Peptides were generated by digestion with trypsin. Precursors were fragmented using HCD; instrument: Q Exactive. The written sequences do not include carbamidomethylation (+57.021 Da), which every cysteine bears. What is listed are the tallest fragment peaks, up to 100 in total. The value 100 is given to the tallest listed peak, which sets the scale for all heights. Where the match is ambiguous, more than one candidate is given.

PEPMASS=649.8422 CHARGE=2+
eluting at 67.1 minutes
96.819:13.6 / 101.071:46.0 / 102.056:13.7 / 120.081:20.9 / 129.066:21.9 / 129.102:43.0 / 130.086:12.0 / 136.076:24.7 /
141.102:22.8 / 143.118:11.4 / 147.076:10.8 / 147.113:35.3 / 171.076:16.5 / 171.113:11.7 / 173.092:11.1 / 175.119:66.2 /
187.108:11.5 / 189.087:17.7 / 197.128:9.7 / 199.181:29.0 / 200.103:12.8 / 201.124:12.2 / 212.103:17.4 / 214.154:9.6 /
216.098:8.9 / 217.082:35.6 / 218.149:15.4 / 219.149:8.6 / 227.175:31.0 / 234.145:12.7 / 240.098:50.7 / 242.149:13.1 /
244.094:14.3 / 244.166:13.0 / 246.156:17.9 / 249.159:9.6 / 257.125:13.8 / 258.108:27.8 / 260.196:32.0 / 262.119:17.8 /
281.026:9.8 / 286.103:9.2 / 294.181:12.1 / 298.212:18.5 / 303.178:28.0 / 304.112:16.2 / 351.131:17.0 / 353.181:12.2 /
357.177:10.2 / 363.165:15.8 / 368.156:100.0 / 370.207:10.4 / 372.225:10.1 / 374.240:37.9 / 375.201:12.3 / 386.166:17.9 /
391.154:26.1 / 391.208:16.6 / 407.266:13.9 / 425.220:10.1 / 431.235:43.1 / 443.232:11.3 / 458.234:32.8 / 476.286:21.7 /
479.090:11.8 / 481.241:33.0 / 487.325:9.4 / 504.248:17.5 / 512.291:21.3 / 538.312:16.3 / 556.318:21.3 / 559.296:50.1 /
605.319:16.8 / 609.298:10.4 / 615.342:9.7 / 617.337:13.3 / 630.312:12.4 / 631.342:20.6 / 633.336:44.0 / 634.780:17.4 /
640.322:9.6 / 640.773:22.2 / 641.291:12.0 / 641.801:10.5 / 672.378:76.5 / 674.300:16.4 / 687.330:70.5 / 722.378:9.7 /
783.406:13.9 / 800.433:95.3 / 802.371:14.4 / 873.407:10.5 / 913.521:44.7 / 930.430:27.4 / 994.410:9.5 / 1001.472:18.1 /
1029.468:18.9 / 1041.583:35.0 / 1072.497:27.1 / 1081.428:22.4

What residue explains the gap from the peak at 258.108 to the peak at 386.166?
Delta = 128.058; match: glutamine (Q) (residue mass 128.059).

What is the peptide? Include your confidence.
EQQLQLQQQR
Estimated probability: 99%

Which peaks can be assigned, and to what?
368.156 b3-H2O; 800.433 y6; 672.378 y5; 175.119 y1; 240.098 b2-H2O; 559.296 y4; 101.071 immonium Q; 913.521 y7; 431.235 y3; 1041.583 y8; 481.241 b4-H2O; 303.178 y2; 258.108 b2; 386.166 b3; 783.406 y6-NH3; 102.056 a1; 609.298 b5-H2O; 370.207 internal QQL; 722.378 b6-H2O